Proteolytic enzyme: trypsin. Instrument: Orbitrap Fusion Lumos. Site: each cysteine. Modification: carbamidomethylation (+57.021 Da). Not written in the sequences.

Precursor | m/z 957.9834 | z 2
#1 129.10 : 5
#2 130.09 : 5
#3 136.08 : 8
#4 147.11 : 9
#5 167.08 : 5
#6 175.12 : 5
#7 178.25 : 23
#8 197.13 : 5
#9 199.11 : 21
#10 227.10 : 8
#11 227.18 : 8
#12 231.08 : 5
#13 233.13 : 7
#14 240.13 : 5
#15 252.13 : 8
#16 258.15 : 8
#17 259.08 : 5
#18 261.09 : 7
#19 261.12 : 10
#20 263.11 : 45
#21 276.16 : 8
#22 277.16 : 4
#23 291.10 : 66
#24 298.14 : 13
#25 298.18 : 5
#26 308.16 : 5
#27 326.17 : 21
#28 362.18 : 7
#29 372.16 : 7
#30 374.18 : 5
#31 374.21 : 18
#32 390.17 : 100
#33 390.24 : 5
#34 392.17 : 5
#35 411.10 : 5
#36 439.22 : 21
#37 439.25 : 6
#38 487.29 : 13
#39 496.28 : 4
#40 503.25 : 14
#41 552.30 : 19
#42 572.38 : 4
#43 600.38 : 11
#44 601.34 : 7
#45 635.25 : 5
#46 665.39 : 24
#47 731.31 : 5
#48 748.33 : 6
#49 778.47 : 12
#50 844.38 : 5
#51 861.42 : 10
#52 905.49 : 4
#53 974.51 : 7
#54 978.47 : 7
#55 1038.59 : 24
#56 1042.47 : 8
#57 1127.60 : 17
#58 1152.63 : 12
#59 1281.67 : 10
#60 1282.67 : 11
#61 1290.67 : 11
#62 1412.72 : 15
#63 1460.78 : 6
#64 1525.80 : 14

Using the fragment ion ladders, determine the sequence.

Precursor neutral mass is 1913.952 Da (m/z 957.9834, charge state 2+).

We read the y series from the C-terminus, starting from water plus a proton (19.018):
y1 147.11: +128.09 = K
y2 276.16: +129.05 = E
y3 439.22: +163.06 = Y
y4 552.30: +113.08 = L/I
y5 665.39: +113.09 = L/I
y6 778.47: +113.08 = L/I
y8 1038.59: +260.12 = a gap, perhaps L/I + M(+15.99), or P + Y
y9 1152.63: +114.04 = N
y10 1281.67: +129.04 = E
y11 1412.72: +131.05 = M
y12 1525.80: +113.08 = L/I
Last y ion to MH+: 389.16 = an open gap

The b-ion series, read from the N-terminus, with a start of 1.007 (one proton):
b? 291.10: +290.09 = an open gap
b? 390.17: +99.07 = V
b? 503.25: +113.08 = L/I

These steps get as far as {290.09}VLMEN{260.12}LLLYEK, leaving the gaps open. Leu and Ile weigh the same, so both are written L.

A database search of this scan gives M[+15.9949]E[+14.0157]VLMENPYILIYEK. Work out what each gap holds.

M[+15.9949]E[+14.0157] weighs 290.094, for the gap of 290.09.
PY weighs 260.116, for the gap of 260.12.
Total: 1913.952 Da calculated, 1913.952 Da from the precursor.

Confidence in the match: 90%
Marked peaks:
| m/z | ion |
|---|---|
| 129.10 | y(1)-H2O |
| 130.09 | y(1)-NH3 |
| 136.08 | imm Y |
| 147.11 | y(1) |
| 227.10 | b(2)-CH4SO |
| 227.18 | internal-IL |
| 233.13 | internal-PY-CO |
| 258.15 | y(2)-H2O |
| 261.09 | internal-ME |
| 261.12 | internal-PY |
| 263.11 | a(2) |
| 276.16 | y(2) |
| 277.16 | internal-YI |
| 291.10 | b(2) |
| 326.17 | b(3)-CH4SO |
| 362.18 | a(3) |
| 372.16 | b(3)-H2O |
| 374.21 | internal-PYI |
| 390.17 | b(3) |
| 390.24 | internal-YIL |
| 439.22 | y(3) |
| 439.25 | b(4)-CH4SO |
| 487.29 | internal-PYIL |
| 503.25 | b(4) |
| 552.30 | y(4) |
| 600.38 | internal-PYILI |
| 665.39 | y(5) |
| 778.47 | y(6) |
| 1038.59 | y(8) |
| 1152.63 | y(9) |
| 1281.67 | y(10) |
| 1282.67 | y(10) isotope |
| 1412.72 | y(11) |
| 1525.80 | y(12) |